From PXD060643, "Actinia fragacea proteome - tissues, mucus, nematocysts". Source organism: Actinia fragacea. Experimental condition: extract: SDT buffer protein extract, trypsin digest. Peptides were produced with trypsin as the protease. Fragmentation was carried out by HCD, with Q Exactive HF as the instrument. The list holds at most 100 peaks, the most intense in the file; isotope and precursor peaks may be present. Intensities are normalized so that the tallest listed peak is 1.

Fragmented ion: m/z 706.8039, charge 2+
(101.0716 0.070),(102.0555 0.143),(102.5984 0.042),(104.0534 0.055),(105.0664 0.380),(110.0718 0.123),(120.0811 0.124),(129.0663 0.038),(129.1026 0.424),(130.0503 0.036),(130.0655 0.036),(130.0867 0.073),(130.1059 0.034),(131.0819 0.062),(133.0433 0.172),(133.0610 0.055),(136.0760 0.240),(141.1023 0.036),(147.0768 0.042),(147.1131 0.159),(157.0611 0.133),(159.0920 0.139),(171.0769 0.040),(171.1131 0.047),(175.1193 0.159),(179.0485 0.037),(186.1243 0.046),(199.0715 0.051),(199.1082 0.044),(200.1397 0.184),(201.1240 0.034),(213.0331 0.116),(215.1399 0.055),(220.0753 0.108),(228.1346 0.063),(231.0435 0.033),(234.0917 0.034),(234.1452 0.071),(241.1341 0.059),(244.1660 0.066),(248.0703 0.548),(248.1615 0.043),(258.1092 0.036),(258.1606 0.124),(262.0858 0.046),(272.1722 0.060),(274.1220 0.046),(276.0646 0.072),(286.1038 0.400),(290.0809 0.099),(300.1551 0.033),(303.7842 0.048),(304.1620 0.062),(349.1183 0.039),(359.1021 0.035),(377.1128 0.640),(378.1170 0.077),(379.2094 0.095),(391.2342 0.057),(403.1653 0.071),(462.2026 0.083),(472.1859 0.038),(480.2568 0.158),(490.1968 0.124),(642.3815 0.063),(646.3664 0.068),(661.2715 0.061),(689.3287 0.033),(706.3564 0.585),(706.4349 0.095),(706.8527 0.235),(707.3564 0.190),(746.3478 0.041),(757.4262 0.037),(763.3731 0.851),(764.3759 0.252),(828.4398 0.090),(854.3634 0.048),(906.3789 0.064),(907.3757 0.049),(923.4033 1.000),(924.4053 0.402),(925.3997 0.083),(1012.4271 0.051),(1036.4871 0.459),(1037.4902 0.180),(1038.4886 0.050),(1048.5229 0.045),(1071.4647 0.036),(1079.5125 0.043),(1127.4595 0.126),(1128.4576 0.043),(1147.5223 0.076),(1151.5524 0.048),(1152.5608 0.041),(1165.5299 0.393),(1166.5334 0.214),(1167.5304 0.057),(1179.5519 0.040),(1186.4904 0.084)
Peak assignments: 102.0555 -> immonium E; 120.0811 -> immonium F; 133.0433 -> immonium C(cam); 175.1193 -> y1; 220.0753 -> a2; 248.0703 -> b2; 262.0858 -> internal C(cam)E-CO; 274.1220 -> internal LC(cam); 290.0809 -> internal C(cam)E; 349.1183 -> a3; 359.1021 -> b3-H2O; 377.1128 -> b3; 378.1170 -> b3 iso1; 379.2094 -> y3; 403.1653 -> internal C(cam)EL; 462.2026 -> y8++; 472.1859 -> b4-H2O; 480.2568 -> y4; 490.1968 -> b4; 689.3287 -> y6-NH3; 746.3478 -> y7-NH3; 763.3731 -> y7; 764.3759 -> y7 iso1; 906.3789 -> y8-NH3; 907.3757 -> y8-NH3 iso1; 923.4033 -> y8; 924.4053 -> y8 iso1; 1036.4871 -> y9; 1037.4902 -> y9 iso1; 1038.4886 -> y9 iso2; 1147.5223 -> y10-H2O; 1165.5299 -> y10; 1166.5334 -> y10 iso1; 1167.5304 -> y10 iso2
Interpretation: SC(cam)ELC(cam)GPETGFR [99%]
PTMs: carbamidomethylation on C2 and carbamidomethylation on C5
Chemical formula: C57H89N17O21S2
Theoretical neutral mass: 1411.5860 Da
Mass error: +5.1 ppm
Explained intensity: 53%
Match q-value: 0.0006